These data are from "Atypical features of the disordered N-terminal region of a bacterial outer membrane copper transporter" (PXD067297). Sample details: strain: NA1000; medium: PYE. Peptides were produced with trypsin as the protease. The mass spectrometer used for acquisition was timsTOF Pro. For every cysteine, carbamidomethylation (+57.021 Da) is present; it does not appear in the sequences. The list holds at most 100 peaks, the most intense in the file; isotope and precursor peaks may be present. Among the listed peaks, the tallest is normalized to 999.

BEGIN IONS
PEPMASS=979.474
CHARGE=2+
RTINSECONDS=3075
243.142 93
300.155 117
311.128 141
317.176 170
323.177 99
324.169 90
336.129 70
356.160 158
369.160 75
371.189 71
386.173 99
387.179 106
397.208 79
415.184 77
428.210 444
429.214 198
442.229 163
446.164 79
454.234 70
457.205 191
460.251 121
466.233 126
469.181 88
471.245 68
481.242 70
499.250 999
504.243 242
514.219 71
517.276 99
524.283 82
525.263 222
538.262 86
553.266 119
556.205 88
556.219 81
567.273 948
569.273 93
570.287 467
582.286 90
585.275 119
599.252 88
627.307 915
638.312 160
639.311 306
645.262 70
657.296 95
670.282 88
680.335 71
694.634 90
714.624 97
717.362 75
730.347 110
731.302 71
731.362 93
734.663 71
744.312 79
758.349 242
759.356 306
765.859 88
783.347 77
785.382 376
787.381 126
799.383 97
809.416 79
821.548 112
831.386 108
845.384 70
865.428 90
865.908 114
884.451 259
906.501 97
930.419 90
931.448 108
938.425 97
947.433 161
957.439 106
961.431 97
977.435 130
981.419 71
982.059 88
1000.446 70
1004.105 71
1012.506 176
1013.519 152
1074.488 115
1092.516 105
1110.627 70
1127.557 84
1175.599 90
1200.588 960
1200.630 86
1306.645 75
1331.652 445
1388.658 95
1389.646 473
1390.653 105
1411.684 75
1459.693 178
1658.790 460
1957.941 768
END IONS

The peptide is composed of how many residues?
It has 20 residues.

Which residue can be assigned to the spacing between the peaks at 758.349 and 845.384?
They sit 87.035 apart, and that matches serine (S) (residue mass 87.032).

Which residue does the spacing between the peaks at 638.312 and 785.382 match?
The step is 147.070; phenylalanine (F) has residue mass 147.068 and matches it.

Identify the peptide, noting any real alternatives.
DIAQAAGMSTGAVFASFADK
Confidence in the match: confident, 99%

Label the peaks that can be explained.
300.155 = b3 | 428.210 = b4 | 429.214 = b4 M+1 | 481.242 = b5-H2O | 499.250 = b5 | 553.266 = b6-NH3 | 567.273 = y5 | 570.287 = b6 | 627.307 = b7 | 638.312 = y6 | 730.347 = y15(2+) | 758.349 = b8 | 765.859 = y16(2+) | 785.382 = y7 | 845.384 = b9 | 865.428 = y18(2+) | 884.451 = y8 | 1012.506 = y10 | 1074.488 = b12 | 1200.588 = y12 | 1388.658 = y14 | 1459.693 = y15 | 1658.790 = y17 | 1957.941 = p

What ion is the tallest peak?
Assignment for m/z 499.250: b5, i.e. the first 5 residues (DIAQA), charge 1+.

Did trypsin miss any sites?
Missed cleavages: none.